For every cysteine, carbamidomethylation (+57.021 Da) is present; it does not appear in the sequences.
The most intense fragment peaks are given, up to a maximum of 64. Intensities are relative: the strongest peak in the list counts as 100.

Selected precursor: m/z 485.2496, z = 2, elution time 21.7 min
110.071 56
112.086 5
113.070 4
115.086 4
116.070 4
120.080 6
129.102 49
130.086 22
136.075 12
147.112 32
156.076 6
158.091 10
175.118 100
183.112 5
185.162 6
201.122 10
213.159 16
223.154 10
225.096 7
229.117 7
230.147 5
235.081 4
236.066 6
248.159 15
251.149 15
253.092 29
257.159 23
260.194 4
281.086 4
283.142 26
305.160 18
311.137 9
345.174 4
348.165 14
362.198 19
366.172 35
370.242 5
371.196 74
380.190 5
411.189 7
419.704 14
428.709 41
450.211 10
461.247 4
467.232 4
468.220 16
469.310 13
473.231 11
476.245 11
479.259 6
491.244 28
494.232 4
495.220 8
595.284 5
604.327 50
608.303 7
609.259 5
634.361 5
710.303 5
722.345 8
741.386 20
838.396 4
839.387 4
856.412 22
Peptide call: IDHLENTK [99%]
Modified residues: none
Molecular formula: C41H68N12O15
Calculated monoisotopic mass: 968.4927 Da
Precursor mass error: -8.3 ppm
Share of listed intensity explained: 65%
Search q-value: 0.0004
Neutral mass: 968.485 Da
Stretches of unproven order: none
Annotated peaks: 371.20 = y6^2+ | 110.07 = immonium H | 604.33 = y5 | 129.10 = y1-H2O | 428.71 = y7^2+ | 366.17 = b3 | 147.11 = y1 | 253.09 = internal-DH | 491.24 = y4 | 130.09 = y1-NH3 | 856.41 = y7 | 741.39 = y6 | 362.20 = y3 | 251.15 = internal-HL | 248.16 = y2 | 348.17 = b3-H2O | 419.70 = y7-H2O^2+ | 473.23 = y4-H2O | 476.25 = parent-H2O^2+ | 201.12 = a2 | 223.15 = internal-HL-CO | 495.22 = internal-DHLE | 722.35 = b6 | 225.10 = internal-DH-CO | 608.30 = b5 | 229.12 = b2 | 479.26 = b4 | 380.19 = internal-HLE | 230.15 = y2-H2O | 494.23 = internal-HLEN | 839.39 = y7-NH3 | 461.25 = b4-H2O | 345.17 = y3-NH3 | 838.40 = y7-H2O

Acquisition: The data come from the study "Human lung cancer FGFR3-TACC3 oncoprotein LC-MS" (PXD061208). The sample analysed here came from Homo sapiens. RIPA lysis, anti-FLAG M2 bead immunoprecipitation, FASP trypsin digestion; nanoLC (C18, 60 min gradient) on Orbitrap Exploris 480 with FAIMS (-40/-60 V), DDA HCD, label-free. The protease here was trypsin. How were the spectra acquired? On Orbitrap Exploris 480, using HCD.